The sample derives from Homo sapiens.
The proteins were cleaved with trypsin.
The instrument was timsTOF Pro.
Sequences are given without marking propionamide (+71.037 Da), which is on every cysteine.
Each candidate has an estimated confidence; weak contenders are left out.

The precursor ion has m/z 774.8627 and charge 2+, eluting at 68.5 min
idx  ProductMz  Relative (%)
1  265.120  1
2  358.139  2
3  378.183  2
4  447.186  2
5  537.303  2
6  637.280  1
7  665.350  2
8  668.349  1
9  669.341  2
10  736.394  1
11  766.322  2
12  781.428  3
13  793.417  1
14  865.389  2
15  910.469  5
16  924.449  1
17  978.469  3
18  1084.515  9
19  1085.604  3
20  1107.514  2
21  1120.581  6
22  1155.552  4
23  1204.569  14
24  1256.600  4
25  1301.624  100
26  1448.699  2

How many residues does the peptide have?
12 residues.

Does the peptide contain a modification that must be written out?
Negative.

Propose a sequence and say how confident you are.
EYTACELMNIYK
Certainty: 99%

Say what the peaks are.
265.120,a2
447.186,b4-18
537.303,y4
668.349,y5
781.428,y6
910.469,y7
1084.515,y8
1155.552,y9
1256.600,y10

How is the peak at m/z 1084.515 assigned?
m/z 1084.515 is assigned as y8, that is, the last 8 residues (CELMNIYK), charge 1+.

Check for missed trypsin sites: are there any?
None were missed.

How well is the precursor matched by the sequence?
Theory gives m/z 774.8573; the error is then +7.0 ppm.